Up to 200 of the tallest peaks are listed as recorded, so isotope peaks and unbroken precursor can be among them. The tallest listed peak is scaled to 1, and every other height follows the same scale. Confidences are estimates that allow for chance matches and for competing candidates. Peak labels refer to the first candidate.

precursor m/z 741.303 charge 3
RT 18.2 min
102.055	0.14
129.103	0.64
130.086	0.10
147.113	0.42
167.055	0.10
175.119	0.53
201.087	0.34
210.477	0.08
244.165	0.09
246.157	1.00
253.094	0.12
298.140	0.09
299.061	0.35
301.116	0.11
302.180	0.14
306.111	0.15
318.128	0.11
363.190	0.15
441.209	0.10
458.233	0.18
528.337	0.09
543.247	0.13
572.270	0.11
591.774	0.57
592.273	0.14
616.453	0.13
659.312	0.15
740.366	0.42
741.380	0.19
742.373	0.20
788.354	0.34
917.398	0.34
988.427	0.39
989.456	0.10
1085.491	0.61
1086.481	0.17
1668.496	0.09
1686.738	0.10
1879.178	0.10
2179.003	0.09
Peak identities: y1 = 175.12 | y2 = 246.16 | y4 = 458.23 | y6 = 659.31 | y7 = 788.35 | y8 = 917.40 | y9 = 988.43 | y10 = 1085.49 | y10(2+) = 543.25 | y11(2+) = 591.77 | b3 = 306.11 | y4-17 = 441.21 | internal AE = 201.09 | internal PAE = 298.14 | imm(E) = 102.06 | y11(2+) M+1 = 592.27
Best hit: SM(+15.99)AM(+15.99)EVDDEPPAEESNPDAR
Confidence: secure
Formula: C87H136N24O40S2
Monoisotopic mass: 2220.8787 Da
Bond coverage: 10 of 19
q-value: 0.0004
Neutral mass: 2220.887 Da
Order not shown by the fragments: S1-A3, M4-E9, S15-N16, P17-D18

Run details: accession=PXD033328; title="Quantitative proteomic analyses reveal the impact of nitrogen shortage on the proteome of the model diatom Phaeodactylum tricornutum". Material from Phaeodactylum tricornutum was analysed. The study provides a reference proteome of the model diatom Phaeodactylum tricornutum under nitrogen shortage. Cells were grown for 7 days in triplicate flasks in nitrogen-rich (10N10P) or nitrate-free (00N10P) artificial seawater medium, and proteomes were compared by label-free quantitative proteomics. Experimental condition: strain: Pt1 CCMP2561; material: cells; time: 7 days. enzyme=trypsin. MS/MS on Q Exactive HF, fragmentation by HCD.